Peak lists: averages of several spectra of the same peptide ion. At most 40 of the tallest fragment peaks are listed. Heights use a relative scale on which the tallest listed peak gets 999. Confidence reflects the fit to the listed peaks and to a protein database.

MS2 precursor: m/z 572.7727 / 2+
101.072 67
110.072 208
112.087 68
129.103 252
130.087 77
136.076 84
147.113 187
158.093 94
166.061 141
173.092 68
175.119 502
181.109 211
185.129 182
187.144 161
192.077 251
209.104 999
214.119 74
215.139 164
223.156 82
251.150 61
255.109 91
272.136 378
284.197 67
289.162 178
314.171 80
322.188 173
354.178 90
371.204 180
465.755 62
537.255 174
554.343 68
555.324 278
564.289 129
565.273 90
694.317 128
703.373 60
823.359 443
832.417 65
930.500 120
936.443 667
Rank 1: AHIEEFENR [99%]
Mods: none
Molecular formula: C49H73N15O17
Order not fixed by the main ion series: F6-E7
Peak annotations: b2 at 209.104; y7 at 936.443; y1 at 175.119; y6 at 823.359; y2-NH3 at 272.136; a2 at 181.109; immonium H at 110.072; y2 at 289.162; y8^2 at 537.255; b3 at 322.188; y5 at 694.317; y1-NH3 at 158.093; y4 at 565.273; int. HI-CO at 223.156; immonium R-NH3 at 112.087; int. HI at 251.150

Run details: Sample: Escherichia coli. Ion dissociation was performed by HCD.